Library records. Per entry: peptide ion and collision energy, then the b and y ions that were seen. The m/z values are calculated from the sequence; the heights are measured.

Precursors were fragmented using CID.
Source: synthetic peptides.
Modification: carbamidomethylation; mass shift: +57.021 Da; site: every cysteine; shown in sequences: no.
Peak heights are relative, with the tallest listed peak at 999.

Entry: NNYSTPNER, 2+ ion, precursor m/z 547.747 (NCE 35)
229.093 320 b2
392.156 709 b3
418.204 10 y3
433.704 50 y7++
479.188 160 b4
490.725 60 y8++
515.257 549 y4
580.236 40 b5
616.305 380 y5
703.337 999 y6
866.400 490 y7

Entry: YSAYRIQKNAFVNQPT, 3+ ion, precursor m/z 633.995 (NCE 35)
217.118 70 y2
251.103 10 b2
459.220 10 y4
505.775 20 b8++
562.796 30 b9++
598.315 30 b10++
671.849 50 b11++
721.383 100 b12++
778.404 90 b13++
789.923 10 y13++
825.442 110 y14++
842.434 999 b14++
868.958 20 y15++
882.447 30 b7

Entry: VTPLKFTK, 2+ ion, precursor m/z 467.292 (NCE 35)
201.123 120 b2
367.234 999 y6++
395.229 10 y3
417.758 70 y7++
523.324 20 y4
733.461 549 y6
787.471 10 b7

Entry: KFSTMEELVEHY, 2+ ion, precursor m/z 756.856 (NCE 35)
276.171 80 b2
319.140 290 y2
363.203 20 b3
395.193 10 y6++
427.192 20 b7++
448.183 150 y3
464.250 20 b4
483.734 10 b8++
533.268 30 b9++
547.251 190 y4
575.758 130 y9++
595.291 80 b5
597.789 20 b10++
619.274 20 y10++
660.335 180 y5
666.319 999 b11++
692.808 50 y11++
724.333 170 b6
789.378 190 y6
853.376 150 b7
918.420 250 y7
966.460 220 b8
1049.461 220 y8
1065.529 460 b9
1150.509 180 y9
1194.571 759 b10
1237.541 559 y10
1331.630 20 b11
1384.609 549 y11

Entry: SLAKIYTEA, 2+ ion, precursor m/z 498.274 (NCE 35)
201.123 400 b2
219.098 50 y2
272.160 60 b3
320.145 200 y3
389.229 50 b7++
398.216 20 y7++
400.255 80 b4
453.750 999 b8++
454.758 30 y8++
483.209 110 y4
513.340 100 b5
596.293 70 y5
676.403 340 b6
724.388 110 y6
777.451 270 b7
795.425 819 y7
906.493 160 b8

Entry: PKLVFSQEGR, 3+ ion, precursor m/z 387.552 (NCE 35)
175.119 190 y1
219.657 48 b4++
226.155 95 b2
232.140 357 y2
245.124 95 y4++
288.640 285 y5++
293.192 166 b5++
336.708 95 b6++
339.239 71 b3
361.183 999 y3
362.175 452 y6++
400.737 95 b7++
411.709 48 y7++
438.307 214 b4
465.258 238 b8++
468.251 48 y8++
489.242 714 y4
532.298 190 y9++
576.274 380 y5
585.376 285 b5
672.408 71 b6
723.342 48 y6

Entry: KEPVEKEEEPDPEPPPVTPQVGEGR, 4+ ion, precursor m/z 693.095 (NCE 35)
232.140 30 y2
361.183 10 y3
371.696 599 y7++
418.204 140 y4
422.220 150 y8++
512.907 10 b13+++
517.273 120 y5
520.280 10 y10++
545.258 90 b14+++
549.769 20 b9++
568.807 80 y11++
577.609 120 b15+++
609.960 60 b16+++
617.333 709 y12++
642.983 110 b17+++
645.331 60 y6
655.809 150 b11++
676.665 539 b18+++
681.854 10 y13++
704.336 10 b12++
742.384 370 y7
751.702 40 b20+++
768.857 999 b13++
784.725 160 b21+++
803.732 40 b22+++
817.383 160 b14++
843.432 80 y8
846.746 30 b23+++
865.910 40 b15++
942.500 20 y9
963.970 370 b17++
965.463 150 y18++
1014.494 919 b18++
1039.553 30 y10
1098.531 10 b9
1127.050 30 b20++
1310.611 10 b11

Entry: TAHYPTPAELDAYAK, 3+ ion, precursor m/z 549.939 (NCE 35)
218.150 30 y2
284.142 30 y5++
310.151 10 b3
336.161 100 b6++
340.684 70 y6++
381.213 100 y3
384.687 120 b7++
405.206 20 y7++
420.206 420 b8++
440.724 20 y8++
452.250 310 y4
473.214 70 b4
484.727 689 b9++
489.251 999 y9++
539.774 50 y10++
541.269 699 b10++
567.277 709 y5
570.267 20 b5
588.301 30 y11++
598.783 440 b11++
634.301 100 b12++
669.832 20 y12++
671.315 669 b6
680.361 410 y6
715.833 120 b13++
738.362 30 y13++
751.352 180 b14++
768.367 40 b7
773.880 20 y14++
809.404 350 y7
839.405 80 b8
880.441 100 y8
968.447 70 b9
977.494 140 y9

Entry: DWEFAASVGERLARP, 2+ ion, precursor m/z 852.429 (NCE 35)
302.114 20 b2
431.156 30 b3
456.293 10 y4
578.225 20 b4
612.394 50 y5
624.786 10 b11++
637.354 160 y12++
649.262 30 b5
701.875 40 y13++
720.299 20 b6
741.437 10 y6
794.897 999 b14++
798.458 10 y7
807.331 30 b7
1248.564 10 b11
1432.686 20 b13

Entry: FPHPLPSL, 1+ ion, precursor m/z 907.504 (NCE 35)
316.187 128 y3
382.187 102 b3
429.271 230 y4
526.324 128 y5
592.324 154 b5
663.382 999 y6
760.435 26 y7
776.409 64 b7

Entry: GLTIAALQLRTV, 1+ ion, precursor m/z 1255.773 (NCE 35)
488.319 55 y4
527.319 111 b6
616.378 55 y5
640.403 111 b7
729.462 83 y6
768.461 111 b8
800.499 111 y7
871.536 139 y8
881.545 166 b9
984.620 166 y9
1037.647 999 b10
1085.668 83 y10
1138.694 500 b11

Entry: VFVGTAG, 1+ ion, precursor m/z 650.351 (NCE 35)
247.144 30 b2
248.124 20 y3
305.146 60 y4
346.213 40 b3
403.234 40 b4
404.214 310 y5
504.282 260 b5
551.282 50 y6
575.319 999 b6